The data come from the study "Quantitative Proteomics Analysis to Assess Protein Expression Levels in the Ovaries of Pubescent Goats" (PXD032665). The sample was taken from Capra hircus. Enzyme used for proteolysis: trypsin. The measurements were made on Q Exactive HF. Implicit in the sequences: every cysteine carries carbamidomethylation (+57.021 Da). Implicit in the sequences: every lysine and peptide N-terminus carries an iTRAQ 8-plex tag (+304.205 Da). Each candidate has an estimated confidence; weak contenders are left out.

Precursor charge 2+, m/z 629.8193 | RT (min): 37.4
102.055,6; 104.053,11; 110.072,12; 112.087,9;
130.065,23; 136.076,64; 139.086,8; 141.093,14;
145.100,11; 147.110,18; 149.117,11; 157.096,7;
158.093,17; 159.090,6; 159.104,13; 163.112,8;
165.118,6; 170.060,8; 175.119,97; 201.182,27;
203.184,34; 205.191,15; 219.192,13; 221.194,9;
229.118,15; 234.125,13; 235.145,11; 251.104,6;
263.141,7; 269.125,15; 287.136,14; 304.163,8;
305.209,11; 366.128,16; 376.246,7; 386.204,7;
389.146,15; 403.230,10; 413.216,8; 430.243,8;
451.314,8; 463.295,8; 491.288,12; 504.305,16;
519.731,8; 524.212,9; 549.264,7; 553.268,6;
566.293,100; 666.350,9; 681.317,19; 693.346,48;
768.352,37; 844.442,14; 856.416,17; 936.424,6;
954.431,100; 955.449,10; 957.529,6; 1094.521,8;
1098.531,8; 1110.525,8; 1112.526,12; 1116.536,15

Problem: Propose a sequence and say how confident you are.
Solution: WSDYVER (prob. 99%)

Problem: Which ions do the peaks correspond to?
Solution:
- 102.055: imm. E
- 112.087: imm. R-NH3
- 136.076: imm. Y
- 158.093: y1-NH3
- 159.090: imm. W
- 175.119: y1
- 229.118: int. VE
- 235.145: int. YV-CO
- 263.141: int. YV
- 287.136: y2-NH3
- 304.163: y2
- 366.128: int. SDY
- 386.204: y3-NH3
- 403.230: y3
- 463.295: a1
- 491.288: b1
- 549.264: y4-NH3
- 566.293: y4
- 681.317: y5
- 693.346: b3
- 768.352: y6
- 856.416: b4